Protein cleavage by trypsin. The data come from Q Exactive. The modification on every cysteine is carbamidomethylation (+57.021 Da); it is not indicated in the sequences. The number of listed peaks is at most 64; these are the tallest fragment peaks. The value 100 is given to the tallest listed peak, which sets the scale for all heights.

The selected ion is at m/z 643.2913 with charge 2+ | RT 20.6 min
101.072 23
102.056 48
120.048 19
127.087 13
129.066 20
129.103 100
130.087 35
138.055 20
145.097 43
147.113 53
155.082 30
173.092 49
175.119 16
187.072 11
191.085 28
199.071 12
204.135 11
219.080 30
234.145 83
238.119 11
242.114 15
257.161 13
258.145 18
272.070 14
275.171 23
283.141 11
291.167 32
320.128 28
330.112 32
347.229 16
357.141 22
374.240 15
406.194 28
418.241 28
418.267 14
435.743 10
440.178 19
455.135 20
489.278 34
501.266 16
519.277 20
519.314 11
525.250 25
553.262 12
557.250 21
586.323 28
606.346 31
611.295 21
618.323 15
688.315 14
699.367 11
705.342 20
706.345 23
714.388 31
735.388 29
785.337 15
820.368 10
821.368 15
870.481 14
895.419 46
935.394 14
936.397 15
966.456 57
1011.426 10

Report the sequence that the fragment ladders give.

Precursor neutral mass is 1284.568 Da (m/z 643.2913, charge state 2+).

The y series is read from the C-terminus and starts from water plus a proton (19.018):
y1 147.113: +128.095 = K
y2 234.145: +87.032 = S
y3 347.229: +113.084 = L/I
y4 418.267: +71.038 = A
y5 519.314: +101.047 = T
y6 606.346: +87.032 = S
y7 735.388: +129.042 = E
y8 895.419: +160.031 = C(+57.02)
y9 966.456: +71.037 = A
Between the last y ion and the whole peptide (MH+): 319.12 = residues left unassigned

b series, N-terminal end first, starting from the mass of a proton (1.007):
b2 173.092: +172.085 = a gap (could be A + T, in either order)
b3 320.128: +147.036 = M(+15.99)

That gives [gap 172.085]M[+15.9949]ACESTALSK; these steps do not settle the rest. Each L may be isoleucine.

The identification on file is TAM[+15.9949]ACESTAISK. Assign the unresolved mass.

TA weighs 172.085, for the gap of 172.085.
Whole peptide: calculated 1284.569 Da, measured 1284.568.

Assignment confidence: near certain
Identified fragments:
- immonium E, 102.056
- y1-H2O, 129.103
- y1-NH3, 130.087
- a2, 145.097
- y1, 147.113
- b2-H2O, 155.082
- b2, 173.092
- y2, 234.145
- b3, 320.128
- y3, 347.229
- y4, 418.267
- y5, 519.314
- y10-CH4SO^2, 525.250
- y10^2, 557.250
- y6, 606.346
- p-CH4SO^2, 611.295
- y7, 735.388
- y8, 895.419
- y9, 966.456
Probable second peptide in the scan: EAM[+15.9949]DDGEIDGSK [z=2] - y3 291.167, y4 406.194, y5 519.277, y7 705.342, y8 820.368, y9 935.394